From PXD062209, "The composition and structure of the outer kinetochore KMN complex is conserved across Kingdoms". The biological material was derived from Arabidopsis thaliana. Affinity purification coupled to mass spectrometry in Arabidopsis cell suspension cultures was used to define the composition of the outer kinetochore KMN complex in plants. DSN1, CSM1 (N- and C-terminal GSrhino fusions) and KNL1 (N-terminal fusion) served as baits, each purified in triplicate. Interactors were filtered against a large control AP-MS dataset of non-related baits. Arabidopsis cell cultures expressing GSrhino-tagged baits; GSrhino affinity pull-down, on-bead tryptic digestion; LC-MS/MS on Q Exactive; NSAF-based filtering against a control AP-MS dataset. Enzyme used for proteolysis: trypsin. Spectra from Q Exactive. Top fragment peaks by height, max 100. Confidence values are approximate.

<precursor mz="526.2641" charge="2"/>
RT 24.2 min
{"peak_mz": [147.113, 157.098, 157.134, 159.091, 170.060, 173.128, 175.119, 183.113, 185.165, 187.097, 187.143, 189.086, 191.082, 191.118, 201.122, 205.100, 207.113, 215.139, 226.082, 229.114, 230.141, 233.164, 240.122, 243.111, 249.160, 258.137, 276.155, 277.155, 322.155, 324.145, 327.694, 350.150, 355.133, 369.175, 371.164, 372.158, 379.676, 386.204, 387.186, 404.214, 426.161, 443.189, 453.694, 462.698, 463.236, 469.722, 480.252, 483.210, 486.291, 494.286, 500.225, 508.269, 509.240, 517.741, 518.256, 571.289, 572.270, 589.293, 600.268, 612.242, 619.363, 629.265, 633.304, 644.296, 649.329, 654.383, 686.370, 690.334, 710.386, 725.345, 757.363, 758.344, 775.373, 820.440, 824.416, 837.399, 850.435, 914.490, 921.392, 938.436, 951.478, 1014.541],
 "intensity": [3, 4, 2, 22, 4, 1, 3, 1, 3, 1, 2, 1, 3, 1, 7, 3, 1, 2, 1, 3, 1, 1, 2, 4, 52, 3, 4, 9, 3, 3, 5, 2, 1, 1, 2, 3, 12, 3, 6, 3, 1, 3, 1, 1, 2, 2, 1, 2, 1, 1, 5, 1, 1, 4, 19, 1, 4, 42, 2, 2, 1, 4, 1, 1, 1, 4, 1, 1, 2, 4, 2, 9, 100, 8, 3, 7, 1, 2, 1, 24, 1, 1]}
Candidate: LYWANQEK
Assignment confidence: near certain
Elemental formula: C49H70N12O14 | Matched intensity: 71% | Backbone bonds with an ion: 7 of 7 | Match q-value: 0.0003 | Observed mass: 1050.514 Da | Residues the ladder does not order: none
Labelled peaks:
- 147.113: y1
- 159.091: Imm-W
- 243.111: internal NQ
- 249.160: a2
- 276.155: y2
- 277.155: b2
- 322.155: internal YW-CO
- 350.150: internal YW
- 379.676: y6-NH3++
- 386.204: y3-H2O
- 387.186: y3-NH3
- 404.214: y3
- 443.189: internal ANQE
- 463.236: b3
- 469.722: y7++
- 500.225: internal WANQ
- 518.256: y4
- 572.270: y5-NH3
- 589.293: y5
- 757.363: y6-H2O
- 758.344: y6-NH3
- 775.373: y6
- 938.436: y7